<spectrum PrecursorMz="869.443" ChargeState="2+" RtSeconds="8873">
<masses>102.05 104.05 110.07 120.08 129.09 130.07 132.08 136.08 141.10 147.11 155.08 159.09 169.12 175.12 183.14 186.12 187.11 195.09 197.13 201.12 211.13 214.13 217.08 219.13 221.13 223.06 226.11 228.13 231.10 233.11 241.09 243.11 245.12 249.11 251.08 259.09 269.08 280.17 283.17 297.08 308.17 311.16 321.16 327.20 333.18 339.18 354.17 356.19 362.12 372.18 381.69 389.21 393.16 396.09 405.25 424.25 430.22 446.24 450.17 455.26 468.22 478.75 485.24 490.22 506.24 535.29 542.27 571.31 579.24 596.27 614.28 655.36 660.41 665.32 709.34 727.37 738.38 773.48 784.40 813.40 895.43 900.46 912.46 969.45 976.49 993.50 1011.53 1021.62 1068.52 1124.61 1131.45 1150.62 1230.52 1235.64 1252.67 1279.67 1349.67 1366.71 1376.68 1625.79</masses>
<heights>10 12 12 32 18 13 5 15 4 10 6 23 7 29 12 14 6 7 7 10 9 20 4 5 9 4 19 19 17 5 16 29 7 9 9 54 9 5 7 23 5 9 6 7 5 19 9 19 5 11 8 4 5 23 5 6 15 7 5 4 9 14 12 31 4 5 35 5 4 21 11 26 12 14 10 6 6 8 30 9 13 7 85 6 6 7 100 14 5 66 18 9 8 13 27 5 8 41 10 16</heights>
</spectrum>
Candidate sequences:
#1 EEINQLVQELGFYR, 99%
Modifications: none; Calculated monoisotopic mass: 1736.8733 Da; Bond coverage: 10 of 13; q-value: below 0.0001; Species: Gallus gallus
Fragment ions:
- 175.12: y1
- 542.27: y4
- 655.36: y5
- 784.40: y6
- 912.46: y7
- 1011.53: y8
- 1124.61: y9
- 1252.67: y10
- 1366.71: y11
- 259.09: b2
- 372.18: b3
- 614.28: b5
- 727.37: b6
- 321.16: y2-NH3
- 895.43: y7-NH3
- 354.17: b3-H2O
- 596.27: b5-H2O
- 709.34: b6-H2O
- 102.05: a1
- 231.10: a2
- 228.13: int(IN)
- 356.19: int(INQ)
- 455.26: int(NQLV)
- 120.08: F immonium
- 136.08: Y immonium

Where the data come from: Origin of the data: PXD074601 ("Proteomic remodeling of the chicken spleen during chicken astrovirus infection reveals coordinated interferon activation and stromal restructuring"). The sample material stems from Gallus gallus. Sample conditions: strain: specific-pathogen-free White Leghorn; material: spleen; time: 4 days post-infection. Enzyme: trypsin. Recorded on Q Exactive.